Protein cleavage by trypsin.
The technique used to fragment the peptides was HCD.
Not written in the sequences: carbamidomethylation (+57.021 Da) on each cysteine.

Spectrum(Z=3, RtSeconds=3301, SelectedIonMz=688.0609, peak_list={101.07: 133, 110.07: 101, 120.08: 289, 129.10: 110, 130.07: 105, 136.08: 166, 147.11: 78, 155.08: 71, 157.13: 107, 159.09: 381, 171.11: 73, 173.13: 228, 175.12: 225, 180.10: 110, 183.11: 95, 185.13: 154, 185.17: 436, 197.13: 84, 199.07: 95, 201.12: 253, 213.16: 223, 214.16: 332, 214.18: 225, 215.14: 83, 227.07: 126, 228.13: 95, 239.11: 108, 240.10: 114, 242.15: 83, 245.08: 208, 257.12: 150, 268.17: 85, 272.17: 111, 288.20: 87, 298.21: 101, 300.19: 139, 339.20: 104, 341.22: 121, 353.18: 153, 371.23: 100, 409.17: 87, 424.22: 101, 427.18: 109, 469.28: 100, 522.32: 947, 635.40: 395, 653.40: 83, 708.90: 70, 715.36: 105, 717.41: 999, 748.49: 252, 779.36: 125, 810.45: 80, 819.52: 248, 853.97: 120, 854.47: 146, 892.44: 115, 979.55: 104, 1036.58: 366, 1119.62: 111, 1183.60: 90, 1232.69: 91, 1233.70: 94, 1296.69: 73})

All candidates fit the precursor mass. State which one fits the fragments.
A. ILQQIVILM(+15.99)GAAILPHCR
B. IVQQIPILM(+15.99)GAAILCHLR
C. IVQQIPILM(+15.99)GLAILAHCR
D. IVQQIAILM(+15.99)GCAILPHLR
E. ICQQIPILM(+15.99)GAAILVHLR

Which one? D, IVQQIAILM(+15.99)GCAILPHLR. Matched b and y ions per candidate: 2 for A, 5 for B, 4 for C, 14 for D and 2 for E.

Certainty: 0.99
Identified fragments: Imm-Q at 101.07 | Imm-H at 110.07 | y1+ at 175.12 | a2+ at 185.17 | b2+ at 213.16 | y2+ at 288.20 | internal IAI at 298.21 | b3+ at 341.22 | b4+ at 469.28 | y4+ at 522.32 | y5+ at 635.40 | b6+ at 653.40 | y6+ at 748.49 | y7+ at 819.52 | y8+ at 979.55 | y9+ at 1036.58 | y10-CH4SO+ at 1119.62 | y10+ at 1183.60 | y11-CH4SO+ at 1232.69 | y11-CH4SO+ M+1 at 1233.70 | y11+ at 1296.69